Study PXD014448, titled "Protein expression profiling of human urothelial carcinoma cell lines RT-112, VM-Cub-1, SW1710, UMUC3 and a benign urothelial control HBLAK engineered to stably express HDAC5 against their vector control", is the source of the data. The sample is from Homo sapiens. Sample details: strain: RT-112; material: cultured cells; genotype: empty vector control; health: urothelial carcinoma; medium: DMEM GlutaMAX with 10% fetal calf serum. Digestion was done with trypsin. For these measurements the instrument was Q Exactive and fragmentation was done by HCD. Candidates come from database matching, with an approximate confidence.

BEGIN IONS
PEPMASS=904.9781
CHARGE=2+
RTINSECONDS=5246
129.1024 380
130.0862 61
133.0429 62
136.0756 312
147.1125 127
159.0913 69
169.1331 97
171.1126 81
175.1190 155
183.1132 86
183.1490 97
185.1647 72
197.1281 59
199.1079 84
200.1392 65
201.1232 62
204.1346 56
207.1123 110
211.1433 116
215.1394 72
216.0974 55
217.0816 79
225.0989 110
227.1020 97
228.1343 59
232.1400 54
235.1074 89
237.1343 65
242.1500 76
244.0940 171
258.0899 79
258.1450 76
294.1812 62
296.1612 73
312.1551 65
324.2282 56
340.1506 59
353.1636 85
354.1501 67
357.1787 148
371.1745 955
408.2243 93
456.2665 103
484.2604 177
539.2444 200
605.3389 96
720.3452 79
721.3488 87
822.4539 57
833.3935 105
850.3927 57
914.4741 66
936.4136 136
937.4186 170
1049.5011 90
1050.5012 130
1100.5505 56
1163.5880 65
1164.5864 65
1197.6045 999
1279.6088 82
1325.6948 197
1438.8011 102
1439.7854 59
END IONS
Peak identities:
175.1190 → y1 +R
232.1400 → y2 +G
914.4741 → y8
1100.5505 → y9 +W
1197.6045 → y10 +P
1325.6948 → y11 +K
258.0899 → b2 +C(cam)P
371.1745 → b3 +L
484.2604 → b4 +L
353.1636 → b3-H2O
133.0429 → a1
456.2665 → a4
183.1490 → internal-PL-CO
197.1281 → internal-LT-H2O
207.1123 → internal-FS-CO
211.1433 → internal-PL
215.1394 → internal-LT
235.1074 → internal-FS
324.2282 → internal-PLL
136.0756 → imm Y
159.0913 → imm W
Peptide: C(cam)PLLKPWALTFSYGR
Certainty: near certain
Chemical formula: C86H129N21O20S
Calculated mass: 1807.9443 Da
Precursor error: -1.5 ppm
Backbone bonds with an ion: 8 of 14